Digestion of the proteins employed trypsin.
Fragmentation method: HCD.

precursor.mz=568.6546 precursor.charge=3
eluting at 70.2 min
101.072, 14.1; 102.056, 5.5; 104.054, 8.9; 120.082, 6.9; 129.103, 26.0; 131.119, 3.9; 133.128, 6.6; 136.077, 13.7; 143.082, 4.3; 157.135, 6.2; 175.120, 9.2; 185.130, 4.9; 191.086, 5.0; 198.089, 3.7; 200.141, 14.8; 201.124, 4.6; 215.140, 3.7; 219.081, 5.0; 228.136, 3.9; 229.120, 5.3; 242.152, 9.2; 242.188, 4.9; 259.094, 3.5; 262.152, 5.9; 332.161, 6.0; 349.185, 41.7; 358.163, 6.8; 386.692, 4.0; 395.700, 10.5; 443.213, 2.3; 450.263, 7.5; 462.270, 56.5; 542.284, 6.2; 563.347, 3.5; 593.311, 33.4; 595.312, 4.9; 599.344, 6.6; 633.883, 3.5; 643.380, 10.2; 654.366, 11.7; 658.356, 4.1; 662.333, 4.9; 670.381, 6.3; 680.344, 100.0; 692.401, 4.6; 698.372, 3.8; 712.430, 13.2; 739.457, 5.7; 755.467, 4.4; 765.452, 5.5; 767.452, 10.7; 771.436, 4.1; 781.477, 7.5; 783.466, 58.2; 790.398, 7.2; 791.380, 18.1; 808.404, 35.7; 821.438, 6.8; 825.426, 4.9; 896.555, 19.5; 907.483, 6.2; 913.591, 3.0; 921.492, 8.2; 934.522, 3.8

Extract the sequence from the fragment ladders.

Precursor (3+) at m/z 568.6546: neutral mass 1702.942 Da.

y ladder (C-terminus first), start = water + proton (19.018):
y1 175.120: +156.102 = R
y2 262.152: +87.032 = S
y3 349.185: +87.033 = S
y4 462.270: +113.085 = L/I
y5 593.311: +131.041 = M
y6 680.344: +87.033 = S
y7 808.404: +128.060 = Q
y8 921.492: +113.088 = L/I
Step from the final y ion to the whole peptide (MH+): 782.46 = an unassigned stretch

Starting from a proton (1.007), the b series reads from the N-terminus:
b2 242.188: +241.181 = a gap consistent with K + L/I
b ion 599.344: +357.156 = an unassigned stretch
b ion 712.430: +113.086 = L/I
b ion 783.466: +71.036 = A
b ion 896.555: +113.089 = L/I

That gives [gap 241.181][gap 357.156]LALQSMLSSR; these steps do not settle the rest. L is written for L/I.

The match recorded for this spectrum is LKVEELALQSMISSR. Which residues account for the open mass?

The gap of 241.181 is LK, calculated 241.179.
The gap of 357.156 is VEE, calculated 357.154.
The whole peptide comes to 1702.929 Da, against 1702.942 measured.

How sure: confident, 99%
Explained peaks: {"Q immonium": 101.072, "E immonium": 102.056, "M immonium": 104.054, "int LA-CO": 157.135, "y1": 175.120, "int LA": 185.130, "int SM-CO": 191.086, "int IS": 201.124, "int SM": 219.081, "int VE": 229.120, "int LQ": 242.152, "b2": 242.188, "int EE": 259.094, "y2": 262.152, "y3-NH3": 332.161, "y3": 349.185, "int VEE": 358.163, "y7-H2O++": 395.700, "int EELA": 443.213, "y4": 462.270, "y5": 593.311, "b5": 599.344, "y6-H2O": 662.333, "y6": 680.344, "b6": 712.430, "a7": 755.467, "b7-H2O": 765.452, "b7": 783.466, "y7-H2O": 790.398, "y7-NH3": 791.380, "y7": 808.404, "b8": 896.555, "y8": 921.492}